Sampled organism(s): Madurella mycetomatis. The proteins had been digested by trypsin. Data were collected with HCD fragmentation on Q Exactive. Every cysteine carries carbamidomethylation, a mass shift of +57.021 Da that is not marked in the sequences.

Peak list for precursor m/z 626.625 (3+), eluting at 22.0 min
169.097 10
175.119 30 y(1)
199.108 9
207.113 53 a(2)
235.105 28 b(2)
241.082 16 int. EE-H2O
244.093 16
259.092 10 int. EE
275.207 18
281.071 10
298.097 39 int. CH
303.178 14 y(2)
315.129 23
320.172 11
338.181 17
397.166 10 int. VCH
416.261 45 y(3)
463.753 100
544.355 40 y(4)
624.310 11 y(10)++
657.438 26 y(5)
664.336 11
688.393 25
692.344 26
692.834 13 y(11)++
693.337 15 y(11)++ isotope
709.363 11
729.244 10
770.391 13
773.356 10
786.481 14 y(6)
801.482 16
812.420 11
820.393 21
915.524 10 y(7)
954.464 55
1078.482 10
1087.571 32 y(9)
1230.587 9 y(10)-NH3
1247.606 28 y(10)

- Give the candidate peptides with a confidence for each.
  AYVCHCGDEEIKLQR - 0.99
Looks chimeric with: LSHPEGAQEEIDQAVKK, charge 3, m/z 626.99; its peaks: 275.207 = y(2); 338.181 = b(3); 688.393 = y(6); 801.482 = y(7); 820.393 = b(8); 1078.482 = b(10)